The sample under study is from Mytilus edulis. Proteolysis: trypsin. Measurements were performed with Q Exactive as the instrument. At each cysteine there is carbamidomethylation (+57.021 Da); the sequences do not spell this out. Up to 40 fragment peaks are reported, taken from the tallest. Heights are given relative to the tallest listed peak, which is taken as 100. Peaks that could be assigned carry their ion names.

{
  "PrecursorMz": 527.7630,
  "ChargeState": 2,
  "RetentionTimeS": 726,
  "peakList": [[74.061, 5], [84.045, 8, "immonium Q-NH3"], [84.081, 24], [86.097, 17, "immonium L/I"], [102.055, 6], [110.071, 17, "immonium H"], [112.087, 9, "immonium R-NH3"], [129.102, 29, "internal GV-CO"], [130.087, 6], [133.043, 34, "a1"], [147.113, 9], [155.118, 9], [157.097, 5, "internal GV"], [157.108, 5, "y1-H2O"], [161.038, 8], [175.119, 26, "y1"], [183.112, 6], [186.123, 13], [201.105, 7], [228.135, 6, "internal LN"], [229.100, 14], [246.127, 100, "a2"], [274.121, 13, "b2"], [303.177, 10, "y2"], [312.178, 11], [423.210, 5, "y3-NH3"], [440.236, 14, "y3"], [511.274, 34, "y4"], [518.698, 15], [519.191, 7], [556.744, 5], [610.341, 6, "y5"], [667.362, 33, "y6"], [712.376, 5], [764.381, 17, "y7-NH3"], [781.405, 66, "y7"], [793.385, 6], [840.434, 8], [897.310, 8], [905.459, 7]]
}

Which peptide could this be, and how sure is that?
  CLNGVAHQR | 0.99

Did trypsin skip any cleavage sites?
The peptide contains none.

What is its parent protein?
Transmembrane protein 120B,Transmembrane protein 120 homolog,Transmembrane protein 120B-B,Transmembrane protein 120A,Transmembrane protein 120B-A (MEDL_9252, A0A8S3QC25), residues 57 to 65.